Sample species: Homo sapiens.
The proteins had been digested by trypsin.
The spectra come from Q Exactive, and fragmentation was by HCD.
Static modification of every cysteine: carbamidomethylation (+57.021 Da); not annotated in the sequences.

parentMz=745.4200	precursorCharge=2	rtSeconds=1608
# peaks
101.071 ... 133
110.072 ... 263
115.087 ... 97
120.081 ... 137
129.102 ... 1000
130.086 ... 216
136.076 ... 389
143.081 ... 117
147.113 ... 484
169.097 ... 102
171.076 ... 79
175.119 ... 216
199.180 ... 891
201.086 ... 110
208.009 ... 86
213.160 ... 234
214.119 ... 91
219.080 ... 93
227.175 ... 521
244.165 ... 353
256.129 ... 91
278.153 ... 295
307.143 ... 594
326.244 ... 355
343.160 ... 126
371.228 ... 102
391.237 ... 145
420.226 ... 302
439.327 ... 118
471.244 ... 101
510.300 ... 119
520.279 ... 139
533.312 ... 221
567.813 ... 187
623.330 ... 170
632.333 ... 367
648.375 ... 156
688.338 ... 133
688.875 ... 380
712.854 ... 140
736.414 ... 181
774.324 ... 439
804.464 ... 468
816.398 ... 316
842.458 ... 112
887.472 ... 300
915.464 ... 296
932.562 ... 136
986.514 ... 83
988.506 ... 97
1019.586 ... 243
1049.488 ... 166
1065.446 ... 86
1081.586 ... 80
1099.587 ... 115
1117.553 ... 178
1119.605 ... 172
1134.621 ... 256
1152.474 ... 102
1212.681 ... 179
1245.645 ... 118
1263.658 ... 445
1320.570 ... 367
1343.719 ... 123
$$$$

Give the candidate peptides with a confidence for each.
LLEDSKGVKELMK, 0.99

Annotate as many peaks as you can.
y1-H2O 129.102 | y1-NH3 130.086 | y1 147.113 | a2 199.180 | b2 227.175 | y2 278.153 | internal KEL 371.228 | y3 391.237 | b4 471.244 | y9++ 510.300 | y4 520.279 | y10++ 567.813 | y11-H2O++ 623.330 | y11++ 632.333 | y5 648.375 | y12++ 688.875 | prec-H2O++ 736.414 | y7 804.464 | b8 842.458 | y8 932.562 | y9 1019.586 | b10-H2O 1081.586 | b10 1099.587 | y10 1134.621 | b11 1212.681 | y11-H2O 1245.645 | y11 1263.658 | b12 1343.719

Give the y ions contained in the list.
y1, y2, y3, y4, y5, y7, y8, y9, y10, y11 and y12.

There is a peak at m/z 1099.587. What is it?
The peak at m/z 1099.587 comes from b10, that is, the first 10 residues (LLEDSKGVKE), charge 1+.

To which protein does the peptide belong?
Dystrophin (DMD, P11532), residues 2724 to 2736.

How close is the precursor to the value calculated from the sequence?
The error is +2.2 ppm, given a calculated m/z of 745.4184.